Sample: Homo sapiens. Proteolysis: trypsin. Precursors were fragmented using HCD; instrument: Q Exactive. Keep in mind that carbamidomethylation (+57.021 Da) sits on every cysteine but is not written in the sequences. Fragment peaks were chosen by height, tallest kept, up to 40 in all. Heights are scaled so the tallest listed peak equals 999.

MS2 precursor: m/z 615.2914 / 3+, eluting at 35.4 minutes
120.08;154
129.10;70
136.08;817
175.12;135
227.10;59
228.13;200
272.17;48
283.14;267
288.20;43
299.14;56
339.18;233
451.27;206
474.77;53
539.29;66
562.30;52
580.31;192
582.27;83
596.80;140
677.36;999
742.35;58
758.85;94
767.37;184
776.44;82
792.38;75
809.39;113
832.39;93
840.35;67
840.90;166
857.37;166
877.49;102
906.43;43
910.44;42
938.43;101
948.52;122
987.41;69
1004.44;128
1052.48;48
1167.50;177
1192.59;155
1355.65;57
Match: YFDRINENDPEYIR
Certainty: secure, 99%
Other contenders: n/a
Calculated monoisotopic mass: 1842.8537 Da | Error: -0.7 ppm | Matched intensity: 76% | Bond coverage: 11 of 13 | Protein match: Gamma-adducin (ADD3, Q9UEY8) | Protein's organism: Homo sapiens
Matched peaks:
120.08 immonium F
136.08 immonium Y
175.12 y1+
227.10 int(PE)
228.13 int(IN)
283.14 a2+
288.20 y2+
339.18 y5++
451.27 y3+
562.30 y4-H2O+
580.31 y4+
582.27 b4+
677.36 y5+
758.85 y12-NH3++
767.37 y12++
792.38 y6+
809.39 b6+
832.39 y13-NH3++
840.90 y13++
906.43 y7+
910.44 a7+
938.43 b7+
1052.48 b8+
1167.50 b9+